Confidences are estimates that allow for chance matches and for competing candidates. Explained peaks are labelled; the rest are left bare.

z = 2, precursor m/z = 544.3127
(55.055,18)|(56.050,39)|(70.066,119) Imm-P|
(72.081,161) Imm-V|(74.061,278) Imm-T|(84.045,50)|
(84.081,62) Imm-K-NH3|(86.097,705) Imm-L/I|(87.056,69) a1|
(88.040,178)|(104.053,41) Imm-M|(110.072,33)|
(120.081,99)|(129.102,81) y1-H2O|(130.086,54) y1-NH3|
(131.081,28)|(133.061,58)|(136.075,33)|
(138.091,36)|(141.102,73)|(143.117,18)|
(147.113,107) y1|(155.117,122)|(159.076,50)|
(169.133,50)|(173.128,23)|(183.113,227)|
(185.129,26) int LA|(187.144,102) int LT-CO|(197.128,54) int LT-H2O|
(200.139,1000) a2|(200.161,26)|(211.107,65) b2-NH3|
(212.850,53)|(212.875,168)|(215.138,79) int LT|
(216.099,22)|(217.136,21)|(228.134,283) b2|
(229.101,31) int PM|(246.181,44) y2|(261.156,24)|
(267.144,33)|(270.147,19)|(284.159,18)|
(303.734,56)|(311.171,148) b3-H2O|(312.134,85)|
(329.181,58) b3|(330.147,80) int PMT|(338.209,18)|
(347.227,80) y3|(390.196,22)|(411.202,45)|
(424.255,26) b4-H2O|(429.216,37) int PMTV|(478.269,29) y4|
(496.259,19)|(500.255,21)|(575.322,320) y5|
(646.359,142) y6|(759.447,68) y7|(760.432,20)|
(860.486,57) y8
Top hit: NLTLAPMTVK [secure, 99%]
Observed mass: 1086.611 Da; Order not fixed by the main ion series: N1-L2

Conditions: The sample material stems from Fructobacillus tropaeoli. Sample details: strain: CRL 2034; material: cell-free extract; medium: MRSf; time: 24 h growth; extract: size-exclusion chromatography selenium peak fraction, trypsin digest. Proteolysis was carried out with trypsin. Run on Q Exactive HF, fragmented with HCD.